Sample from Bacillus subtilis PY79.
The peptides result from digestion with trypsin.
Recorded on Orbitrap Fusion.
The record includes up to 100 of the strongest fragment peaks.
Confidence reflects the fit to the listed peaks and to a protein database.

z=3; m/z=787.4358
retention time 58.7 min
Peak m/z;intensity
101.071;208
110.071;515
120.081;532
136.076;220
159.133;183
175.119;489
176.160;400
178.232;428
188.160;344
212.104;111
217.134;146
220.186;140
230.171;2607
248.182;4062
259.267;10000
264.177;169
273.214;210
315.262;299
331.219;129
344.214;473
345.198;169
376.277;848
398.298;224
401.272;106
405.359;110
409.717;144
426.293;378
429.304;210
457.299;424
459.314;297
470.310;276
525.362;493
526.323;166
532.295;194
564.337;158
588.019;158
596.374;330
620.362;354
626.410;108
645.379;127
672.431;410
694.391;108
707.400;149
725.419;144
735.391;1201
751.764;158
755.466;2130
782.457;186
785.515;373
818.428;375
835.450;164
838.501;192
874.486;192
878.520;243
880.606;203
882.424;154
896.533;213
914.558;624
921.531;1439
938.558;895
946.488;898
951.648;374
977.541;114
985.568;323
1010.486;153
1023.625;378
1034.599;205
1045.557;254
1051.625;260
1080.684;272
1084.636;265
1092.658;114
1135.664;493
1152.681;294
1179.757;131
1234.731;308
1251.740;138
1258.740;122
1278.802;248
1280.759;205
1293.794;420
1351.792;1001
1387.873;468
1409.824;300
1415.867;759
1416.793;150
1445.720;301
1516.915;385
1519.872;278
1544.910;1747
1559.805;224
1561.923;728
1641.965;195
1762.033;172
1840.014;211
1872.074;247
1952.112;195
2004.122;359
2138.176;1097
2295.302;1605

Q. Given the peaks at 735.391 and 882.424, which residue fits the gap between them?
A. Observed 147.033, residue mass 147.035, matched to methionine (M) with oxidation.

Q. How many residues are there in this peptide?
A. Length: 18 residues.

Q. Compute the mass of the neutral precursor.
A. 2359.286 Da, i.e. (m/z − 1.00728) × 3.

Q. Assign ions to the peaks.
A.
| m/z | ion |
|---|---|
| 175.119 | y1 +R |
| 470.310 | y4 +PVV |
| 626.410 | y5 +R |
| 938.558 | y8 +PTN |
| 526.323 | y9^2+ +I |
| 1152.681 | y10 +T |
| 344.214 | b1 +[TMT6plex]-N |
| 457.299 | b2 +I |
| 620.362 | b3 +Y |
| 735.391 | b4 +N[Deamidated] |
| 882.424 | b5 +M[Oxidation] |
| 1010.486 | b6 +Q |
| 921.531 | y8-NH3 |
| 1135.664 | y10-NH3 |
| 1234.731 | y11-NH3 |
| 1561.923 | y14-CH4SO |
| 1840.014 | y16-CH4SO |
| 818.428 | b5-CH4SO |
| 946.488 | b6-CH4SO |
| 1045.557 | b7-CH4SO |
| 429.304 | a2 |
| 101.071 | Imm-Q |
| 136.076 | Imm-Y |
| 230.171 | tag ion |

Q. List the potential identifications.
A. [TMT6plex]-NIYN[Deamidated]M[Oxidation]QVVTIPTNRPVVR [confident]